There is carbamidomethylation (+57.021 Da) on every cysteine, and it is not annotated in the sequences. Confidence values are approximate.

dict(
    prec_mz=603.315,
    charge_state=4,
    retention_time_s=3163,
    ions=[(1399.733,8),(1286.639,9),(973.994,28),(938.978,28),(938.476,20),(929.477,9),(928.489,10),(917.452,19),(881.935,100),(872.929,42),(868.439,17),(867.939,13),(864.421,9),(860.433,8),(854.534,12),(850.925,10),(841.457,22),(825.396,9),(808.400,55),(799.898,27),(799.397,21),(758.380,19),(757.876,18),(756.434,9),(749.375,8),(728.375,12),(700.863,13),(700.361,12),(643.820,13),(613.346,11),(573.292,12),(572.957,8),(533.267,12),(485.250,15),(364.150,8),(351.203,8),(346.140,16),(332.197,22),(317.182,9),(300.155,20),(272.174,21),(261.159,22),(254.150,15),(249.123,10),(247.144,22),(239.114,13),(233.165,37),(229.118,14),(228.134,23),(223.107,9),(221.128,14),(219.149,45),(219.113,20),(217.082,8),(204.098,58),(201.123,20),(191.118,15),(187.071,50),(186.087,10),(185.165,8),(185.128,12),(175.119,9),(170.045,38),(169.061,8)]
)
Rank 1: FVTHKDISKDDIDTFIAFLNA
Conf.: 0.99
Elemental formula: C111H168N26O34
Calculated monoisotopic mass: 2409.2216 Da
Intensity explained: 78%
Cleavages seen: 15 of 20
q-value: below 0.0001
Measured neutral mass: 2409.231 Da
Order taken from the database: F1-V2, T3-H4, K9-D11, N20-A21
Peak identities: 185.128 internal IA; 186.087 y2-H2O; 187.071 y2-NH3; 191.118 internal AF-CO; 201.123 internal VT; 204.098 y2; 217.082 internal DT; 219.113 internal AF; 219.149 a2; 221.128 internal TF-CO; 228.134 internal LN; 229.118 internal DI; 233.165 internal FI-CO; 239.114 internal TH; 247.144 b2; 249.123 internal TF; 261.159 internal FI; 300.155 y3-NH3; 317.182 y3; 332.197 internal FIA; 346.140 internal DTF-H2O; 364.150 internal DTF; 485.250 b4; 613.346 b5; 643.820 b11²⁺; 700.361 b12²⁺; 700.863 b12²⁺ iso1; 728.375 b6; 757.876 b13²⁺; 758.380 b13²⁺ iso1; 799.397 b14-H2O²⁺; 799.898 b14-H2O²⁺ iso1; 808.400 b14²⁺; 841.457 b7; 872.929 b15-H2O²⁺; 881.935 b15²⁺; 928.489 b8; 929.477 b16-H2O²⁺; 938.476 b16²⁺; 938.978 b16²⁺ iso1; 973.994 b17²⁺; 1286.639 b11; 1399.733 b12

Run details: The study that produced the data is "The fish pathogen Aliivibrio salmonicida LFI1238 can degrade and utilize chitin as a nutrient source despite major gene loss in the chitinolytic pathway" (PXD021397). This one is from Aliivibrio salmonicida LFI1238. Sample details: strain: LFI1238; medium: minimal medium with 1% beta-chitin as sole carbon source; time: mid-exponential phase. Digestion protease: trypsin. The measurements used Q Exactive as the mass spectrometer and HCD for fragmentation.